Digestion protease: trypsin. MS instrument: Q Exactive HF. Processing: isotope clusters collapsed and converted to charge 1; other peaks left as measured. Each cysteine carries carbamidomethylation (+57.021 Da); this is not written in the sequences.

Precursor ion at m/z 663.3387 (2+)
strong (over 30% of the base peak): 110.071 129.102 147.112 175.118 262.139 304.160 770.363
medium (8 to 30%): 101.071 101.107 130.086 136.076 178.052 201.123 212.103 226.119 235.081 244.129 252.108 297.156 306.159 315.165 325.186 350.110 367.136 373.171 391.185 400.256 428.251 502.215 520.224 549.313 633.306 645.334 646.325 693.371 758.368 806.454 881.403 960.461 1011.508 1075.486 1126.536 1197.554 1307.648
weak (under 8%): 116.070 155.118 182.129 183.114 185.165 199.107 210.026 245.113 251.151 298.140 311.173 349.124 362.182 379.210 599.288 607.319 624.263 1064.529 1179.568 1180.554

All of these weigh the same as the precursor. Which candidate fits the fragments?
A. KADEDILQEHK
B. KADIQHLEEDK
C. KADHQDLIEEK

Selected: B, KADIQHLEEDK.

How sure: 99%
Fragment annotation: Imm-Q (101.071) | a1 (101.107) | Imm-H (110.071) | y1-H2O (129.102) | y1-NH3 (130.086) | y1 (147.112) | b2-H2O (182.129) | b2-NH3 (183.114) | y2-H2O (244.129) | y2-NH3 (245.113) | internal HL (251.151) | y2 (262.139) | b3-H2O (297.156) | b3-NH3 (298.140) | b3 (315.165) | y3-H2O (373.171) | internal IQH (379.210) | y3 (391.185) | a4 (400.256) | b4 (428.251) | y4-H2O (502.215) | y4 (520.224) | y10 2+ (599.288) | y5 (633.306) | b6 (693.371) | y6 (770.363) | b7 (806.454) | y7-NH3 (881.403) | y8 (1011.508) | b9 (1064.529) | y9 (1126.536) | b10 (1179.568) | y10-NH3 (1180.554) | y10 (1197.554)